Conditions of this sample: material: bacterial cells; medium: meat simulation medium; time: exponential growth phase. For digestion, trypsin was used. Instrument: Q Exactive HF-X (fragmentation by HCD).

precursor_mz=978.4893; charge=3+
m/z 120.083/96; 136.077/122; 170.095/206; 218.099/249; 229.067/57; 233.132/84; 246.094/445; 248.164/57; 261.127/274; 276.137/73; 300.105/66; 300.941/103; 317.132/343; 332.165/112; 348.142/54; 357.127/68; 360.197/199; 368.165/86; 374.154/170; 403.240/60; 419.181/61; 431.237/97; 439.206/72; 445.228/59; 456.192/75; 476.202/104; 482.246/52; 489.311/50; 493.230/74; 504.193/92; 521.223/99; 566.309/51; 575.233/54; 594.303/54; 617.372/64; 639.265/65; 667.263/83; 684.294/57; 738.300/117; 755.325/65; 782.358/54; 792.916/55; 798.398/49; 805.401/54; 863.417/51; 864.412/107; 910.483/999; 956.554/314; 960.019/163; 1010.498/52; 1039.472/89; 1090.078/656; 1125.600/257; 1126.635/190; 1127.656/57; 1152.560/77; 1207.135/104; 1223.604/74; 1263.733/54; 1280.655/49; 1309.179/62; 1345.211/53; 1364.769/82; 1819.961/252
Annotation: {"248.164": "y2 +TK", "489.311": "y4 +QL", "617.372": "y5 +Q", "956.554": "y8 +PIE", "1263.733": "y11 +HGL", "1364.769": "y12 +T", "1819.961": "y16", "910.483": "y16^2", "960.019": "y17^2 +V", "1090.078": "y19^2 +PY", "1125.600": "y20^2 +A", "1207.135": "y21^2 +Y", "1280.655": "y22^2 +F", "1309.179": "y23^2 +G", "246.094": "b2 +NM", "317.132": "b3 +A", "374.154": "b4 +G", "521.223": "b5 +F", "684.294": "b6 +Y", "755.325": "b7 +A", "229.067": "b2-NH3", "300.105": "b3-NH3", "357.127": "b4-NH3", "504.193": "b5-NH3", "667.263": "b6-NH3", "738.300": "b7-NH3", "218.099": "a2", "493.230": "a5", "233.132": "int(PY-CO)", "261.127": "int(PY)", "276.137": "int(AGF)", "332.165": "int(YAP)", "360.197": "int(PYV)", "368.165": "int(GFY)", "431.237": "int(APYV)", "439.206": "int(AGFY)", "456.192": "int(PGWD)", "120.083": "F immonium", "136.077": "Y immonium"}
Best hit: NMAGFYAPYVPGWDTHGLPIEQQLTK
Probability: 90%
PTMs: none
Formula: C136H197N33O38S
Explained intensity: 77%
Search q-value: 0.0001
Residues the ladder does not order: N1-M2, P8-Y9, P11-D14, H16-L18, P19-E21, Q23-L24, T25-K26